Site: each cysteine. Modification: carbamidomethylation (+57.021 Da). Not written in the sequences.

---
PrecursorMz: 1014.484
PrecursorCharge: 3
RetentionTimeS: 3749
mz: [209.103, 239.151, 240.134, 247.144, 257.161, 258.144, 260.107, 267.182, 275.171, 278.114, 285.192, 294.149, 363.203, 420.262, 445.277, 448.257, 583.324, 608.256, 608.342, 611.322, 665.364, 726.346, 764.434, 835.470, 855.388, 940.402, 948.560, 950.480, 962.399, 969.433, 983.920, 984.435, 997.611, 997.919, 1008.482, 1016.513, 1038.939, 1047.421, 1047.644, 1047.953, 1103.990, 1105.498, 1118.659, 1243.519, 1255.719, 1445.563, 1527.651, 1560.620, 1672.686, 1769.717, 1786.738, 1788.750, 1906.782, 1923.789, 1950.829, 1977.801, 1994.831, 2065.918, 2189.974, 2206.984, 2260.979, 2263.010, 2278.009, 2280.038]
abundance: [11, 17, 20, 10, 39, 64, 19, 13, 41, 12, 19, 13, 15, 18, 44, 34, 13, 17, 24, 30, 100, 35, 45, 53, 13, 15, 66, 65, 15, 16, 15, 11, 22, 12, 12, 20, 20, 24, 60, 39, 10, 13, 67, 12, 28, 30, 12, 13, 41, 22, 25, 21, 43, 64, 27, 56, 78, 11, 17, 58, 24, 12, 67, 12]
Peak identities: 275.171 y(2) | 445.277 y(4) | 608.342 y(5) | 665.364 y(6) | 764.434 y(7) | 835.470 y(8) | 948.560 y(9) | 1118.659 y(11) | 1255.719 y(12) | 285.192 b(3) | 448.257 b(4) | 611.322 b(5) | 726.346 b(6) | 855.388 b(7) | 969.433 b(8) | 1243.519 b(10) | 1445.563 b(12) | 1672.686 b(14) | 1786.738 b(15) | 1923.789 b(16) | 962.399 b(16)++ | 1994.831 b(17) | 997.919 b(17)++ | 2206.984 b(19) | 1103.990 b(19)++ | 2278.009 b(20) | 257.161 y(2)-H2O | 258.144 y(2)-NH3 | 267.182 b(3)-H2O | 1769.717 b(15)-NH3 | 1906.782 b(16)-NH3 | 1977.801 b(17)-NH3 | 1038.939 b(18)-NH3++ | 2189.974 b(19)-NH3 | 2260.979 b(20)-NH3 | 420.262 a(4) | 583.324 a(5) | 1008.482 prec-H2O+++ | 209.103 internal-HA | 278.114 internal-GYG
Call: KGVYYDENCNSDNLNHAVLAVGYGIQK
Confidence in the match: 0.99
Not ruled out: none close
Elemental formula: C132H201N37O44S
Cleavages seen: 19 of 26
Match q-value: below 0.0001

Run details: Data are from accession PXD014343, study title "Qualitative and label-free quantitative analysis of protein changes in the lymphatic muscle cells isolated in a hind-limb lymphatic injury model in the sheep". Taxonomy: Ovis aries. Recorded for this sample: material: primary lymphatic muscle cells (cultured); medium: DMEM high glucose with 10% fetal bovine serum; pooling: cells pooled from three sheep by leg of origin. The protease here was trypsin. The instrument in this experiment was Q Exactive.